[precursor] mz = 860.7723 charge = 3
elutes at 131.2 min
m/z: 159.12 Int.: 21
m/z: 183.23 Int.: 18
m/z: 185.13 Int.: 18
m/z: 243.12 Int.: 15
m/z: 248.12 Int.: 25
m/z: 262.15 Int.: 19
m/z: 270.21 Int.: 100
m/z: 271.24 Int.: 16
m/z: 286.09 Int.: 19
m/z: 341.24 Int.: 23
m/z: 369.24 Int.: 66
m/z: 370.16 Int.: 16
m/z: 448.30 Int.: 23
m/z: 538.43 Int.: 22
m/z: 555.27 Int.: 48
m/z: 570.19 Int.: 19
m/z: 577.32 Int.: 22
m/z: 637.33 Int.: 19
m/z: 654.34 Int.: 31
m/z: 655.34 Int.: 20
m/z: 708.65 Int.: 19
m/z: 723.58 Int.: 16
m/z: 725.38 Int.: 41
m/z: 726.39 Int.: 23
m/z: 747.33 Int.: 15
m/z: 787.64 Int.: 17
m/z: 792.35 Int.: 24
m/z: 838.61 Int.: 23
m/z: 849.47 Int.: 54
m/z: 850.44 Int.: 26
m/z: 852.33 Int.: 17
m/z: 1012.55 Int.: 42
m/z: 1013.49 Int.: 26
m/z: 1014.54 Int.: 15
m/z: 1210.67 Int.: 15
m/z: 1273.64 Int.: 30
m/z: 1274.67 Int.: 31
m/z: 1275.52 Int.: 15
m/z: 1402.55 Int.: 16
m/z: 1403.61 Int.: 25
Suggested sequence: [+42.0106]-LNVWVALLNLENM[+15.9949]YGSQESLTK
How sure: 85%
Not ruled out: another sequence or form [15%]
Modifications: acetylation on the N-terminus and oxidation on M13
Molecular formula: C115H182N28O37S
Theoretical neutral mass: 2579.2941 Da
Precursor error: +0.4 ppm
Share of listed intensity explained: 66%
Bonds covered: 14 of 21
Observed mass: 2579.295 Da
Assignments:
270.21: b2
369.24: b3
849.47: y8
555.27: b4
1012.55: y9
725.38: b6
654.34: b5
1273.64: y11
850.44: y8 iso1
248.12: y2
792.35: y7
448.30: y4
726.39: b6 iso1
838.61: b7
341.24: a3
577.32: y5
159.12: W immonium
637.33: y11(2+) or b5-17
185.13: b3(2+)
370.16: b3 iso1
1402.55: y12

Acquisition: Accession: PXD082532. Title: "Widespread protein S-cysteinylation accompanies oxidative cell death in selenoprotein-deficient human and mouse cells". Organisms in this study: Homo sapiens and Mus musculus. In situ TCA precipitation, lysis with NEM thiol blocking, acetone re-precipitation, in-gel trypsin digestion; C18 nanoLC 130-min gradient, Orbitrap Fusion Lumos with FAIMS (-40/-55/-70 V), DDA with HCD and ion-trap MS2. Sample conditions: extract: in-gel tryptic digest. Proteins were digested with trypsin. Recorded with HCD fragmentation (instrument: Orbitrap Fusion Lumos). Expect fragment mass errors of up to 0.5 m/z.